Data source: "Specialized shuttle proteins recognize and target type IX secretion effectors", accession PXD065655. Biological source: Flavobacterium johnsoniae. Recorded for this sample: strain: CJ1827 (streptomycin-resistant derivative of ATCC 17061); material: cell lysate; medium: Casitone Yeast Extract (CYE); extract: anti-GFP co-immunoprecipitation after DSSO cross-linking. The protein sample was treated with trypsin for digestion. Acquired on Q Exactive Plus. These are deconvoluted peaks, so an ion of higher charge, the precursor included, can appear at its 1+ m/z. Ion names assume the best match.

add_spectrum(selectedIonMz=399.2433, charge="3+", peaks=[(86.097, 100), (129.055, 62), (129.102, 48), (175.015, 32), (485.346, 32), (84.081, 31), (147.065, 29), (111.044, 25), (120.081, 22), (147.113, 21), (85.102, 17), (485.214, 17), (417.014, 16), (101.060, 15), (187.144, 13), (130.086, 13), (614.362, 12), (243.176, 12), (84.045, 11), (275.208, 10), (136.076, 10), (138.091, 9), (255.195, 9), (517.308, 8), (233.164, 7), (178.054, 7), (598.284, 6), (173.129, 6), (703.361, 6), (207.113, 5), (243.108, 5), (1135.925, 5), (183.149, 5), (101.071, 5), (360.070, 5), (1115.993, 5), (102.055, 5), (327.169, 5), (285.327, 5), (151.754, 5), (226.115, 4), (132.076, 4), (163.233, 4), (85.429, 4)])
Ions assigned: 147.113 [y1+] | 275.208 [y2+] | 485.346 [y4+] | 243.176 [y4++] | 243.108 [b2+] | 485.214 [b4+] | 598.284 [b5+] | 129.102 [y1-H2O+] | 130.086 [y1-NH3+] | 84.045 [imm. Q-NH3] | 84.081 [imm. K-NH3] | 86.097 [imm. L/I] | 101.071 [imm. Q]
Top hit: NQNQLLPLKK
Assignment confidence: high
Modified residues: none
Formula: C53H94N16O15
Explained intensity: 46%
Cleavages seen: 6 of 9
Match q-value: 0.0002
Neutral mass: 1194.708 Da